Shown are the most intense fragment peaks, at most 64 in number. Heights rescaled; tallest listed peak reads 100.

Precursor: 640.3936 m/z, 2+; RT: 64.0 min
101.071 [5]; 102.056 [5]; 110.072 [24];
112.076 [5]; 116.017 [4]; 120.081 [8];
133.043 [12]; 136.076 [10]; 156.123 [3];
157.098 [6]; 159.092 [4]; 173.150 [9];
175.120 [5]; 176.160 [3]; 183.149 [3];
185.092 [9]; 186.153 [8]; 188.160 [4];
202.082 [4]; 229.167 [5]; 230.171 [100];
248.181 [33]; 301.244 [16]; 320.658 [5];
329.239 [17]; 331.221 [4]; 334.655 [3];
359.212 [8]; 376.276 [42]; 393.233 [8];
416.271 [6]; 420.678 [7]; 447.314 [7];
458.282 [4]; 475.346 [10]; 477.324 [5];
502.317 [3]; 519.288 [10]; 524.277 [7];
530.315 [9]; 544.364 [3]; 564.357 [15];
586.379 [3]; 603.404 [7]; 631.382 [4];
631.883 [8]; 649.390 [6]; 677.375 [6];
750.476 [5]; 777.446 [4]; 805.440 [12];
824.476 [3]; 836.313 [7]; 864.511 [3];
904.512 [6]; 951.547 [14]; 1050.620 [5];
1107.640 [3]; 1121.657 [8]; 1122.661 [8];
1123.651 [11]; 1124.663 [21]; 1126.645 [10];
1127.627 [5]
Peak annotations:
m/z 376.276: y1
m/z 475.346: y2
m/z 603.404: y3
m/z 750.476: y4
m/z 864.511: y5
m/z 951.547: y6
m/z 329.239: b1
m/z 416.271: b2
m/z 530.315: b3
m/z 805.440: b5
m/z 904.512: b6
m/z 586.379: y3-NH3
m/z 301.244: a1
m/z 502.317: a3
m/z 777.446: a5
m/z 631.382: prec-H2O^2+
m/z 631.883: prec-NH3^2+
m/z 101.071: immonium Q
m/z 120.081: immonium F
m/z 230.171: tag ion
Proposed peptide: [TMT6plex]-VSNFQVK[TMT6plex] (high)
PTMs: a TMT 6/10/11-plex tag on the N-terminus and a TMT 6/10/11-plex tag on K7 | Precursor error: +1.9 ppm | Matched intensity: 46% | Cleavages seen: 6 of 6 | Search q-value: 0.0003 | Observed mass: 1278.773 Da | Order not shown by the fragments: none

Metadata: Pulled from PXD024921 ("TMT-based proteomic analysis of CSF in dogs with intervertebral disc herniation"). Sample source (organism): Canis lupus familiaris. Experimental condition: material: cerebrospinal fluid; multiplexed groups: intervertebral disc herniation and healthy control, with pooled internal standard. The digesting enzyme was trypsin. Instrument of acquisition: Q Exactive Plus.